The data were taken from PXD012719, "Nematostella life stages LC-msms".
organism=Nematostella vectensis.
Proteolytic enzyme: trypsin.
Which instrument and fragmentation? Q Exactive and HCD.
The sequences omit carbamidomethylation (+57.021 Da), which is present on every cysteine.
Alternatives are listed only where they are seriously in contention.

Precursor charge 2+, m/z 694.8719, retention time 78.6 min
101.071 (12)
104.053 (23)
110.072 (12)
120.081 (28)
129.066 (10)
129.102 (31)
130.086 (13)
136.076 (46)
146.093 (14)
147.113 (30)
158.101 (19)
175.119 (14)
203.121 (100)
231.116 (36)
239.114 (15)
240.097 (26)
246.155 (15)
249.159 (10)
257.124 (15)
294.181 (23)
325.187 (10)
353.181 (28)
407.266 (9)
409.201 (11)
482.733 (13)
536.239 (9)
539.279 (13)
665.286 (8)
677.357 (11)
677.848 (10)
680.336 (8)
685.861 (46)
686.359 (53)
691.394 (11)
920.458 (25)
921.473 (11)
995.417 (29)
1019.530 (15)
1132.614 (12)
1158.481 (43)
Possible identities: {"QQLVNDHFLFK": "99%"}
PTMs: none
Theoretical neutral mass: 1387.7248 Da
Precursor error: +3.2 ppm
Intensity explained: 52%
Cleavages seen: 7 of 10
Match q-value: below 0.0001
Neutral mass: 1387.729 Da
Assigned peaks:
101.071 → a1
110.072 → imm H
120.081 → imm F
129.102 → y1-H2O
130.086 → y1-NH3
147.113 → y1
239.114 → b2-H2O
240.097 → b2-NH3
257.124 → b2
294.181 → y2
353.181 → b3-NH3
407.266 → y3
409.201 → b7-H2O^2+
482.733 → b8-H2O^2+
539.279 → b9-H2O^2+
680.336 → b6-H2O
685.861 → precursor-H2O^2+
686.359 → precursor-NH3^2+
691.394 → y5
920.458 → y7
1019.530 → y8
1132.614 → y9